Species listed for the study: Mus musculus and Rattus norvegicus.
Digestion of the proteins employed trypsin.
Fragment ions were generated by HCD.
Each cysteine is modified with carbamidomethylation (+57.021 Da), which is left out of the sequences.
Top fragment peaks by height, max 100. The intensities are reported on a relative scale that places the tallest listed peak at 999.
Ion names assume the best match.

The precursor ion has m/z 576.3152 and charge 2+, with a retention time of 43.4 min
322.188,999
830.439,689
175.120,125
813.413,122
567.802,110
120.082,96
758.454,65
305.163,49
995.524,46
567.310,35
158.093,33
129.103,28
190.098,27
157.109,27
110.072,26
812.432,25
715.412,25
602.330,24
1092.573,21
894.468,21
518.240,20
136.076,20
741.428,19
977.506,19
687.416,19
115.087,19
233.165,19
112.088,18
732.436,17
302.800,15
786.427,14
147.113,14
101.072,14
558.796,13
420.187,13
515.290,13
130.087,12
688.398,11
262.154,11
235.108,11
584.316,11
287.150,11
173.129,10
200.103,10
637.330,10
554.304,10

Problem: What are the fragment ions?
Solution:
175.120,y1 +R
322.188,y2 +F
637.330,y5 +SLD
894.468,y8 +GSI
995.524,y9 +T
515.290,b5
602.330,b6 +S
715.412,b7 +L
830.439,b8 +D
977.506,b9 +F
157.109,y1-H2O
158.093,y1-NH3
305.163,y2-NH3
420.187,y3-NH3
584.316,b6-H2O
812.432,b8-H2O
813.413,b8-NH3
687.416,a7
567.310,p-H2O++
567.802,p-NH3++
112.088,imm R-NH3
120.082,imm F

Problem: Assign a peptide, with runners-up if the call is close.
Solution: RTGSISLDFR
Posterior probability: 0.99
Also possible: none close